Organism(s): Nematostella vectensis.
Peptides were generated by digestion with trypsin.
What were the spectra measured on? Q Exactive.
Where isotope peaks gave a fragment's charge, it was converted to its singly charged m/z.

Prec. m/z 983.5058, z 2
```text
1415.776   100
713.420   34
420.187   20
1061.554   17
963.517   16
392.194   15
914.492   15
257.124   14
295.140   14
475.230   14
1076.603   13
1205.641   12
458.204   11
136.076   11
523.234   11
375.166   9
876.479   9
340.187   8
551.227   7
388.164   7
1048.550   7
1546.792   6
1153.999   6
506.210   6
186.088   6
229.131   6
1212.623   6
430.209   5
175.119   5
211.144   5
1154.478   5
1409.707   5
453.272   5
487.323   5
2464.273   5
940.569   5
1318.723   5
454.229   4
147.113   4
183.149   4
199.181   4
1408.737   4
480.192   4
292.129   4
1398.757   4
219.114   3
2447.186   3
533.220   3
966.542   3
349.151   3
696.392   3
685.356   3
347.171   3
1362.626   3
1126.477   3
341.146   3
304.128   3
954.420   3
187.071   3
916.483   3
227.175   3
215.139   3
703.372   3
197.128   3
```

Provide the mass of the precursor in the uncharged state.
The m/z less the proton mass (1.00728), all multiplied by 2, is 1964.997 Da.

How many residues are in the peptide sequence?
The peptide has 18 residues.

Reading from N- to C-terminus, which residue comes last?
Lysine (K)

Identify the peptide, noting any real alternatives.
  AGGAYMPLELSYPENLLK, probability 99%

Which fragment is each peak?
1415.776: y12, 713.420: y6, 420.187: b5, 963.517: y8, 392.194: a5, 257.124: b4, 1076.603: y9, 1205.641: y10, 136.076: imm Y, 523.234: a6, 876.479: y7, 340.187: internal PLE, 551.227: b6, 186.088: b3, 229.131: a4, 211.144: internal PL, 453.272: internal PLEL, 487.323: y4, 1318.723: y11, 454.229: internal PENL, 147.113: y1, 183.149: internal PL-CO, 199.181: internal LL-CO, 292.129: internal GAY, 1398.757: y12-NH3, 533.220: b6-H2O, 349.151: internal GGAY, 696.392: y6-NH3, 341.146: internal PEN, 227.175: internal LL

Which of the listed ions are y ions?
y1, y4, y6, y7, y8, y9, y10, y11 and y12.

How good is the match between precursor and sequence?
The computed m/z is 983.5032; the error is therefore +2.7 ppm.

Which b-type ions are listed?
b3, b4, b5 and b6.

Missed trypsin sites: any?
No missed sites.